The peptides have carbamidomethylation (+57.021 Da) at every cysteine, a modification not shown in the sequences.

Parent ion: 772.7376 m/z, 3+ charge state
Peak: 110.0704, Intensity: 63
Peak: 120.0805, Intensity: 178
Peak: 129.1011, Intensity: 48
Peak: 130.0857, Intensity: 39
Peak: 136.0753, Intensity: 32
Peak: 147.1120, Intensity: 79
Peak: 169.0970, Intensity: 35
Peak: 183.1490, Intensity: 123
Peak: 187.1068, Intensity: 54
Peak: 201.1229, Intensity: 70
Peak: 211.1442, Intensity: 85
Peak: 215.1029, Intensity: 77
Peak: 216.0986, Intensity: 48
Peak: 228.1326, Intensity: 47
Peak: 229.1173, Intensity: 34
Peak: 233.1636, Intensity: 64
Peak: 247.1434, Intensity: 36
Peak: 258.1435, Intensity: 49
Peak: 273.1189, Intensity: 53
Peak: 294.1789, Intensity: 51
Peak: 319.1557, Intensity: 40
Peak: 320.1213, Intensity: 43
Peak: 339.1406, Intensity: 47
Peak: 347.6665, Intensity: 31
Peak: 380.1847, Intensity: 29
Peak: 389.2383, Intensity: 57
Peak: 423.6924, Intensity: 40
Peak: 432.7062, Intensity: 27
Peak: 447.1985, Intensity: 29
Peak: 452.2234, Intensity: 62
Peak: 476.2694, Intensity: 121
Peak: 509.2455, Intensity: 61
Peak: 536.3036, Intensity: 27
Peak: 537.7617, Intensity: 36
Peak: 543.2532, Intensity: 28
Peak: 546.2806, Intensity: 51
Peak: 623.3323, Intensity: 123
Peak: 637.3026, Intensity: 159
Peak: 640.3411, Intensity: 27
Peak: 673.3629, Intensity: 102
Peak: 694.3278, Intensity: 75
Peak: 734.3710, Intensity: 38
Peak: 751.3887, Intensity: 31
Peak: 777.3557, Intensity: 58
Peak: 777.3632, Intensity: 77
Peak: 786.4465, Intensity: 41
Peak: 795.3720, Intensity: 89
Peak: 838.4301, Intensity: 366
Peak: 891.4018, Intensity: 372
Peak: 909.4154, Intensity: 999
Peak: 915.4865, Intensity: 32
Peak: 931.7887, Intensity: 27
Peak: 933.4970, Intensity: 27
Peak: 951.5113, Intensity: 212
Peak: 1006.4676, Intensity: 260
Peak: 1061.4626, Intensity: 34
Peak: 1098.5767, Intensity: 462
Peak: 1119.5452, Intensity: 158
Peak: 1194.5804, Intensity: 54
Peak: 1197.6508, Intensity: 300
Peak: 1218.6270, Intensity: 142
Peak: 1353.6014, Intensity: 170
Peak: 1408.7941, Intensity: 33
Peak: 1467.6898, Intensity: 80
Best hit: HSNLGQGTNPLVFLSQFSLEK
Confidence in the match: firm, 99%
Mass error: -0.0 ppm; Matched intensity: 80%; Bond coverage: 17 of 20
Annotation: {"909.4154": "b9", "1098.5767": "y9", "891.4018": "b9-H2O", "838.4301": "y7", "1197.6508": "y10", "1006.4676": "b10", "951.5113": "y8", "120.0805": "imm F", "637.3026": "b6", "1119.5452": "b11", "1218.6270": "b12", "183.1490": "PL-CO internal", "623.3323": "y5", "476.2694": "y4", "795.3720": "b8", "211.1442": "PL internal", "147.1120": "y1", "777.3632": "b8-H2O", "694.3278": "b7", "201.1229": "LS internal", "110.0704": "imm H", "452.2234": "b4", "509.2455": "b5", "389.2383": "y3", "273.1189": "GTN internal", "258.1435": "y2-H2O", "216.0986": "TN internal", "129.1011": "y1-H2O", "339.1406": "b3", "228.1326": "NL internal", "319.1557": "b6++", "130.0857": "y1-NH3", "734.3710": "y6-NH3", "247.1434": "VF internal", "347.6665": "b7++", "751.3887": "y6", "933.4970": "y8-H2O"}

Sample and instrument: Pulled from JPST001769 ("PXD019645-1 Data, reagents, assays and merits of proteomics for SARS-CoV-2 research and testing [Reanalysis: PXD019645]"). Proteins were cut into peptides with trypsin. The peptides were measured on Orbitrap Fusion Lumos.